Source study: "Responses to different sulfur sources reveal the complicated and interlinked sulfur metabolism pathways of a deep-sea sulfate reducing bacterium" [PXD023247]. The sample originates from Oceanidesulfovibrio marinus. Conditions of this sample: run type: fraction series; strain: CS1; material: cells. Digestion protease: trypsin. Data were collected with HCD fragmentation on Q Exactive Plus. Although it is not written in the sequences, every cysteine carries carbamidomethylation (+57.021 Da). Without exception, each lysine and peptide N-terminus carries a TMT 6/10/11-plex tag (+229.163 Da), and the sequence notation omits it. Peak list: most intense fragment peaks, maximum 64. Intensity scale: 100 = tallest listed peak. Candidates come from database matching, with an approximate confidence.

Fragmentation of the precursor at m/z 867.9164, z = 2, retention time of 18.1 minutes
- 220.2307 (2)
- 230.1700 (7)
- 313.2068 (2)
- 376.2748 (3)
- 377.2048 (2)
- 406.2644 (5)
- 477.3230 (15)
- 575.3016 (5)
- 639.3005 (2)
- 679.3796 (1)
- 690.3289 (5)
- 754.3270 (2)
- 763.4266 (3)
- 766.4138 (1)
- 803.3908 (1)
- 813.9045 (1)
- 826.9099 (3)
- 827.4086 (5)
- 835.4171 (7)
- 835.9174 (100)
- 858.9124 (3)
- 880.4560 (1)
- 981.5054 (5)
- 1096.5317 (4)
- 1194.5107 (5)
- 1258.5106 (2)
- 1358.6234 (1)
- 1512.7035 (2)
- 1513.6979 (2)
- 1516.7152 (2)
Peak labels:
- y1+ +K, 376.2748
- y2+ +T, 477.3230
- y4+ +SD, 679.3796
- y5+ +S, 766.4138
- y6+ +N, 880.4560
- y7+ +T, 981.5054
- y8+ +D, 1096.5317
- y10+ +FD, 1358.6234
- b1+ +M[Oxidation], 377.2048
- b3+ +FD, 639.3005
- b4+ +D, 754.3270
- b9+, 1258.5106
- b3-CH4SO+, 575.3016
- b4-CH4SO+, 690.3289
- b9-CH4SO+, 1194.5107
- precursor-CH4SO++, 835.9174
- precursor-H2O++, 858.9124
- tag ion, 230.1700
Top candidate: M[Oxidation]FDDTNSSDTK, probability 99%
PTMs: oxidation on M1; Monoisotopic mass: 1733.8184 Da; Explained intensity: 83%; Bonds covered: 8 of 10; Source protein: HyaD/HybD family hydrogenase maturation endopeptidase (hybD, A0A6P1ZK69); Organism: Oceanidesulfovibrio marinus; Observed mass: 1733.818 Da